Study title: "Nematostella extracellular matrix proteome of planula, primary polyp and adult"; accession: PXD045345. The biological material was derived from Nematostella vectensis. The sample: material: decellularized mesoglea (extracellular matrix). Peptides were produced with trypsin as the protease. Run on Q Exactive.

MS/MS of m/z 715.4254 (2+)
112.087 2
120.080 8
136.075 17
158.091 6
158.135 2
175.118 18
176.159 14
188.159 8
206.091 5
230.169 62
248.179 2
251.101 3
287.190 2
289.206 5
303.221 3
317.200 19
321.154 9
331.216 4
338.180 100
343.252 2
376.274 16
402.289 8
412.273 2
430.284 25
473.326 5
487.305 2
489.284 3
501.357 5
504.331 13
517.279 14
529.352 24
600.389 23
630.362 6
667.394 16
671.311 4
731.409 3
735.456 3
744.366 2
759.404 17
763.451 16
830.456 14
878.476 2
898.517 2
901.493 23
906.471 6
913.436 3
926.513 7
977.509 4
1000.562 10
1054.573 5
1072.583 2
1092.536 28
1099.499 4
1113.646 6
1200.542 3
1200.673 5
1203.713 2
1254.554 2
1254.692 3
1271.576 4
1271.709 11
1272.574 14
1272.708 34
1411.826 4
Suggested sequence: [TMT6plex]-SLVAYYQK[TMT6plex]
Chance of being right: 99%
Mods: a TMT 6/10/11-plex tag on the N-terminus and a TMT 6/10/11-plex tag on K8
Elemental formula: C62[13C]8H110N12[15N]2O17
Bond coverage: 7 of 7
Species: Nematostella vectensis
Order taken from the database: none
Peak annotations: y1+ 376.274; y2+ 504.331; y3+ 667.394; y4+ 830.456; y5+ 901.493; y6+ 1000.562; y7+ 1113.646; b1+ 317.200; b2+ 430.284; b3+ 529.352; b4+ 600.389; b5+ 763.451; b6+ 926.513; b7+ 1054.573; y2-NH3+ 487.305; b2-H2O+ 412.273; a1+ 289.206; a2+ 402.289; a3+ 501.357; a5+ 735.456; a6+ 898.517; Imm-Y 136.075; intact tag 230.169